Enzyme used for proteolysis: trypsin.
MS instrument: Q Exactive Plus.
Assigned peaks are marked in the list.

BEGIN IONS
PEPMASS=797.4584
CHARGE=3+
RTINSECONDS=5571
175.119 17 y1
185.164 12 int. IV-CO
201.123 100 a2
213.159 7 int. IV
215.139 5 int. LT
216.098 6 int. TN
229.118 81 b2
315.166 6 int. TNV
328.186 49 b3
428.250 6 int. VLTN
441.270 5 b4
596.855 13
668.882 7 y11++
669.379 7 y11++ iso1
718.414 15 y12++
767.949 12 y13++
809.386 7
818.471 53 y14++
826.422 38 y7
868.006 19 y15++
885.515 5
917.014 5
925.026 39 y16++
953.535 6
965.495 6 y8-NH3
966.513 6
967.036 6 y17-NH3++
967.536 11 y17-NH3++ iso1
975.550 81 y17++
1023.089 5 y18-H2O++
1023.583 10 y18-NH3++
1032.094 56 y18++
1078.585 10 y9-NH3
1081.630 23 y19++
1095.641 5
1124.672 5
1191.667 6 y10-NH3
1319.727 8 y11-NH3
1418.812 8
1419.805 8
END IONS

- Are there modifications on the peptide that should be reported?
  Yes. Modification(s): carbamidomethylation on C17.

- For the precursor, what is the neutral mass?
  Result 2389.353 Da; calc: (m/z − 1.00728) × 3.

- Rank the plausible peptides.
  DIVLTNVTVVQLLRPPC[Carbamidomethyl]PVTR
Confidence: 99%

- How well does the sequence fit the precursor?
  The calculated m/z is 797.4578, so the error is +0.8 ppm.

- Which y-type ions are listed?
  y1, y7, y11, y12, y13, y14, y15, y16, y17, y18 and y19.

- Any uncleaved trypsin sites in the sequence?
  Count: 0.

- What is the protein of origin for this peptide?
  Glyceraldehyde-3-phosphate dehydrogenase (JEQ12_005215, A0A6P7EQ24), residues 5 to 25.